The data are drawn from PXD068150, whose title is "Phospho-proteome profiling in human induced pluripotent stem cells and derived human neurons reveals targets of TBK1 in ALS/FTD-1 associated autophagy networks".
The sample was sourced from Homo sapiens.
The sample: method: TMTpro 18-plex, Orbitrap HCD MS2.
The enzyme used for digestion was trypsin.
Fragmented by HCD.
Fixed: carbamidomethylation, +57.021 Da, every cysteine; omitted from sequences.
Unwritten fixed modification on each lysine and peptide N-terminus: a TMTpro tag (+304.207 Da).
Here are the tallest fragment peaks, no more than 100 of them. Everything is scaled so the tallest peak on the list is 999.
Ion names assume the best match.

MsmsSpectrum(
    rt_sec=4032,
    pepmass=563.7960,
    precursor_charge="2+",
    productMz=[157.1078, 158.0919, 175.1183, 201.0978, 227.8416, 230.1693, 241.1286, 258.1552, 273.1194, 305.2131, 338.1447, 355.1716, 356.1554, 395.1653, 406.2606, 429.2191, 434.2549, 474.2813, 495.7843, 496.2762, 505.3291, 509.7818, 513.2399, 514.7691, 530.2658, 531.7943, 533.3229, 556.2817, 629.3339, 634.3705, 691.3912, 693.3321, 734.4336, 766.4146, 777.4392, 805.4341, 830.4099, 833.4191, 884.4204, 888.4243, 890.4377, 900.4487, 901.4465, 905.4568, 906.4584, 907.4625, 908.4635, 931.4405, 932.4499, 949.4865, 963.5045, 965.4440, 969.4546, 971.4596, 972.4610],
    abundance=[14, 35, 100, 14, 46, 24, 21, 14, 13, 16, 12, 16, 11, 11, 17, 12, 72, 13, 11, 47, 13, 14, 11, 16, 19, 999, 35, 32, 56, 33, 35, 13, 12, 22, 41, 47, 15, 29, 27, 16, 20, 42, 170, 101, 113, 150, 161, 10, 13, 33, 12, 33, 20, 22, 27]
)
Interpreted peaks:
| m/z | ion |
|---|---|
| 175.12 | y1+ +R |
| 693.33 | y6+ |
| 434.25 | b1+ +E |
| 533.32 | b2+ +V |
| 634.37 | b3+ +T |
| 691.39 | b4+ +G |
| 805.43 | b5+ +N |
| 157.11 | y1-H2O+ |
| 158.09 | y1-NH3+ |
| 258.16 | y2-CH4SO+ |
| 429.22 | y4-CH4SO+ |
| 530.27 | y5-CH4SO+ |
| 629.33 | y6-CH4SO+ |
| 406.26 | a1+ |
| 505.33 | a2+ |
| 777.44 | a5+ |
| 531.79 | precursor-CH4SO++ |
| 305.21 | intact tag |
Candidate peptides: {"EVTGNM[+15.9949]R": "probable, 90%"}
Mods: oxidation on M6
Elemental formula: C39[13C]7H80N12[15N]2O16S
Error: +0.1 ppm
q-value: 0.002
Protein: G2/mitotic-specific cyclin-B1 (CCNB1, P14635)
Residues: 196-202
Protein's organism: Homo sapiens
Residues whose order the peaks leave open: none